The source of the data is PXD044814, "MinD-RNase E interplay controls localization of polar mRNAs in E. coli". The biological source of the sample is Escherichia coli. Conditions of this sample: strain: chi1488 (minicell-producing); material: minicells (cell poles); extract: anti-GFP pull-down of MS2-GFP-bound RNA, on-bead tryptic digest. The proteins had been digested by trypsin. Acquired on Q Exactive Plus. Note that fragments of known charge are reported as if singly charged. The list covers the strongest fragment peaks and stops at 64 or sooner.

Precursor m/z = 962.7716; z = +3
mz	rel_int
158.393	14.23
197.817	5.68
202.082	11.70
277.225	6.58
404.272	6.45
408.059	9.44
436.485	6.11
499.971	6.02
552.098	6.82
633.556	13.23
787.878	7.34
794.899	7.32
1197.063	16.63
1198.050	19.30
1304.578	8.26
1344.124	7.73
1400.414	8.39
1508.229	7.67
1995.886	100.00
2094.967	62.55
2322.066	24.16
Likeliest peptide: SNEYANLVGGERYEPDEENPMLGFR, 90%
Modified residues: none; Mass error: +0.1 ppm; Backbone bonds with an ion: 6 of 24; From protein: Phosphoenolpyruvate synthase (ppsA, P23538); Protein positions: 584-608; Order not fixed by the main ion series: S1-N2, E3-Y4, N6-L7, G9-E14, P15-R25
Matched peaks: 202.082 b2+, 1197.063 y21++, 1304.578 y11+, 1995.886 y17+, 2094.967 y18+, 2322.066 y20+